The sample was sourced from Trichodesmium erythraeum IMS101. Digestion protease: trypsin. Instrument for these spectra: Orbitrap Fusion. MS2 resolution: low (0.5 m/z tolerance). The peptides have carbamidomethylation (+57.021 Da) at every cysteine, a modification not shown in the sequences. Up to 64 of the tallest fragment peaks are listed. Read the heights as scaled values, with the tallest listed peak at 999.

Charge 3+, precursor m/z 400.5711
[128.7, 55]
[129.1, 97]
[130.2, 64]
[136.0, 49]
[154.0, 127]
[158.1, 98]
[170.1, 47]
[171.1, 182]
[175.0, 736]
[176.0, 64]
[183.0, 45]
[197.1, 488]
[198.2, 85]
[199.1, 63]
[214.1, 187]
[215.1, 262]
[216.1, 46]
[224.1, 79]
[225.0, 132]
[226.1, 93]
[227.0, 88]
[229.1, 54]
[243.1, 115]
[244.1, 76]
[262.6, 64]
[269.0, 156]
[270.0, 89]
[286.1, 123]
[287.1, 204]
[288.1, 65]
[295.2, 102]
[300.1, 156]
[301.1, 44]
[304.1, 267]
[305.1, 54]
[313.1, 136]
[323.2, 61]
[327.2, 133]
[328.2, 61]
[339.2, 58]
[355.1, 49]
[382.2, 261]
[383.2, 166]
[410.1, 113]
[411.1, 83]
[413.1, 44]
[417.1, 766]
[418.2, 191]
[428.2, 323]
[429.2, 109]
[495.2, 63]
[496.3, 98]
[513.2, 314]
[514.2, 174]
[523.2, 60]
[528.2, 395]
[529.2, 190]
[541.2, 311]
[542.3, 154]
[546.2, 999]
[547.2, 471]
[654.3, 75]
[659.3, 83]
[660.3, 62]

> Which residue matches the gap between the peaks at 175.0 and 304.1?
Gap of 129.1 observed, consistent with residue mass 129.0 for glutamate (E).

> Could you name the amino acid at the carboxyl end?
Arginine [R].

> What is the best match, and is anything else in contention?
KIADLLELER
Probability: 99%

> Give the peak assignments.
158.1 = y1-NH3, 175.0 = y1, 214.1 = a2, 224.1 = b2-H2O, 225.0 = b2-NH3, 287.1 = y2-NH3, 295.2 = b3-H2O, 304.1 = y2, 313.1 = b3, 410.1 = b4-H2O, 417.1 = y3, 418.2 = y3 13C, 428.2 = b4, 429.2 = b4 13C, 513.2 = b9^2, 523.2 = b5-H2O, 541.2 = b5, 546.2 = y4, 547.2 = y4 13C, 654.3 = b6, 659.3 = y5